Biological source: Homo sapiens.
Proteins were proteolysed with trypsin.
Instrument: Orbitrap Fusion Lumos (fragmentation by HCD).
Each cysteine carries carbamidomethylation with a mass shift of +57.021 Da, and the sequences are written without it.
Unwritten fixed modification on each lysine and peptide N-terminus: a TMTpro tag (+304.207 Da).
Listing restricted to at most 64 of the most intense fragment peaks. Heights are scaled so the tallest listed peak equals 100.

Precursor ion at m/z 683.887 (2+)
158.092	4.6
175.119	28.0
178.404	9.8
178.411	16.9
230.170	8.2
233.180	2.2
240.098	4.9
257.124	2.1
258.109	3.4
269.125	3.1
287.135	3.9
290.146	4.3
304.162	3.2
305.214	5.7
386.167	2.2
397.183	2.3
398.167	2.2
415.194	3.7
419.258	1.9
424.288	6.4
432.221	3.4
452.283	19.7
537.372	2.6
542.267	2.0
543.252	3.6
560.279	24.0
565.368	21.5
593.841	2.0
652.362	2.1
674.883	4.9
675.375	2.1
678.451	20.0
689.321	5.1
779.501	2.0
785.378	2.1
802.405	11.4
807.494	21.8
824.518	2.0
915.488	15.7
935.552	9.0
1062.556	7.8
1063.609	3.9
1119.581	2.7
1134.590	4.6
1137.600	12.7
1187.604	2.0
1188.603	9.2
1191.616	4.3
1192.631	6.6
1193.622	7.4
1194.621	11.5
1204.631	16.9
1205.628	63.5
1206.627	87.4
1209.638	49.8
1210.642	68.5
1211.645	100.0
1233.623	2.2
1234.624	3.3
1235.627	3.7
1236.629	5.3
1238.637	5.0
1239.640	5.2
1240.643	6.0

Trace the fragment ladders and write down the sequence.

In neutral form, the 2+ precursor at m/z 683.887 has a mass of 1365.759 Da.

Reading from the C-terminal end, the y series starts at water plus a proton (19.018):
y1 175.119: +156.101 = R
y2 304.162: +129.043 = E
y3 432.221: +128.059 = Q
y4 560.279: +128.058 = Q
y5 689.321: +129.042 = E
y6 802.405: +113.084 = L/I
y7 915.488: +113.083 = L/I
Remaining mass between the last y ion and MH+: 451.28 = F with the terminal +304.21

b-ion ladder, read starting at the N-terminus, from a single proton (1.007):
b1 452.283: +451.276 = F with the terminal +304.21
b2 565.368: +113.085 = L/I
b3 678.451: +113.083 = L/I
b4 807.494: +129.043 = E
b5 935.552: +128.058 = Q
b6 1063.609: +128.057 = Q
From the last b ion to the whole peptide (MH+, less water): 285.15 = a gap that may be E + R, or V + W (this step gives no order)

The peptide comes out as FILEQQER, calculated mass 1365.758 Da. The ladders do not distinguish L from I.

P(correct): 99%
Peak identities: 175.119 y1, 560.279 y4, 807.494 b4, 565.368 b2, 678.451 b3, 452.283 b1, 915.488 y7, 802.405 y6, 935.552 b5, 424.288 a1, 305.214 whole tag, 689.321 y5, 674.883 p-H2O++, 158.092 y1-NH3, 1063.609 b6, 287.135 y2-NH3, 415.194 y3-NH3, 543.252 y4-NH3, 432.221 y3, 304.162 y2, 537.372 a2, 386.167 EQQ internal, 675.375 p-NH3++, 785.378 y6-NH3, 542.267 y4-H2O, 779.501 a4